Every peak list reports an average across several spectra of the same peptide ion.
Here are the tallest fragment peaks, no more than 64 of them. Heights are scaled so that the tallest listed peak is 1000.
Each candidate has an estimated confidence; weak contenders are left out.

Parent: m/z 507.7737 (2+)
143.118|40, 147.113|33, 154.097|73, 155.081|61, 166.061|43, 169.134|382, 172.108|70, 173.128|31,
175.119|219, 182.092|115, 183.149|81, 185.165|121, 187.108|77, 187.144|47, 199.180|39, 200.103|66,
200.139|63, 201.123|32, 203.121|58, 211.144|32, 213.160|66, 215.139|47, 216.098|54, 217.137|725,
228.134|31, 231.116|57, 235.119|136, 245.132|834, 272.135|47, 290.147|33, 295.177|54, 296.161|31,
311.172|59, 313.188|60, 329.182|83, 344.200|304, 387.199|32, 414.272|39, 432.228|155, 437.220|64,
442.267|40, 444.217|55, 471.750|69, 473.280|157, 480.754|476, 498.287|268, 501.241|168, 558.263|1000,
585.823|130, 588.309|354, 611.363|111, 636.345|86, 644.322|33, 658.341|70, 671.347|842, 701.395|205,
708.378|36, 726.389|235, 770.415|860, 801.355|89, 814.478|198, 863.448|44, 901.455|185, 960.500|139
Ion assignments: y6 558.263; y8 770.415; y7 671.347; b2 245.132; a2 217.137; b3 344.200; y1 175.119; y9 901.455; y5 501.241; internal VL-CO 185.165; internal VL 213.160; internal GP 155.081; internal MV-CO 203.121; internal MV 231.116; y4 444.217; y2-H2O 272.135; y2 290.147; y3 387.199; internal LGG 228.134
Candidates:
* IMVLGGGPN(+0.98)R, high
PTMs: deamidation on N9
Order not fixed by the main ion series: none

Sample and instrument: The sample originates from Escherichia coli. The spectra were recorded with HCD fragmentation.